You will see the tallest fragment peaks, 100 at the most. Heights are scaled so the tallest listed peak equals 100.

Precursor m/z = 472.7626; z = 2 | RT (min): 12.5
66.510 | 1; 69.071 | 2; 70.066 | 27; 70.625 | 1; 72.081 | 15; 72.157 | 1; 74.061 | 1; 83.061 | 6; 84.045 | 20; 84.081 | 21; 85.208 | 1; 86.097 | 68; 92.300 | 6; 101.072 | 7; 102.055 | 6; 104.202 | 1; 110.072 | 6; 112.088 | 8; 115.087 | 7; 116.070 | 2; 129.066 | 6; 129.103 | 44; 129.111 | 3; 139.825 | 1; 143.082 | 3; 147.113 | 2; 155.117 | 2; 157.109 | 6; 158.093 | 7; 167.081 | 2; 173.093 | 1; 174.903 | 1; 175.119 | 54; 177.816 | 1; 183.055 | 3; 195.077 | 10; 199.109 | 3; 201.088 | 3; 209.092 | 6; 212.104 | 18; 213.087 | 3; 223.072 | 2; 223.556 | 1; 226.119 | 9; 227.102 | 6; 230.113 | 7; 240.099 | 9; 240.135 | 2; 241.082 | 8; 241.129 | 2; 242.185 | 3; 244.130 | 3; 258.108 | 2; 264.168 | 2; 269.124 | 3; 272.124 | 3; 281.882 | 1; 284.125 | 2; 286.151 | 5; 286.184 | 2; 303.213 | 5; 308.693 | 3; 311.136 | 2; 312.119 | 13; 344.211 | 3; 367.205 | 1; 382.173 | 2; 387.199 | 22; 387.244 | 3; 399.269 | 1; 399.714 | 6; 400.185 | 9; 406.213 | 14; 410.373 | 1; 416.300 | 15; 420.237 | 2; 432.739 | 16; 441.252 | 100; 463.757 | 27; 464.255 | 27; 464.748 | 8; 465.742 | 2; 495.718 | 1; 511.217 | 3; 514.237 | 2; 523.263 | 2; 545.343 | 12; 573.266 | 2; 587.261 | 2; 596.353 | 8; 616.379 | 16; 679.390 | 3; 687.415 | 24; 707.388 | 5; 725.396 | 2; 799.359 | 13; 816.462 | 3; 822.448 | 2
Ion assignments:
imm E-18 84.045
imm K-17 84.081
imm L/I 86.097
a1 101.072
imm E 102.055
imm R-17 112.088
y1-18 157.109
y1-17 158.093
y1 175.119
a2 230.113
b2-18 240.099
b2-17 241.082
b2 258.108
y4-18^2 264.168
EAA internal 272.124
y2-17 286.184
y2 303.213
y5^2 308.693
b3-18 311.136
b3-17 312.119
y6^2 344.211
b4-18 382.173
y3-17 399.269
b4 400.185
y3 416.300
prec-18^2 463.757
prec-17^2 464.255
b5-18 511.217
y4 545.343
y5 616.379
y6 687.415
y7 816.462
First choice: QEAAELKR
Chance of being right: 99%
Not ruled out: n/a
Formula: C39H69N13O14; Calculated mass: 943.5087 Da; Mass error: +2.1 ppm; Explained intensity: 47%; Bonds covered: 7 of 7; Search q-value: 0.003; Observed mass: 943.511 Da

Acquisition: The proteins were cleaved with trypsin. Fragmentation: HCD.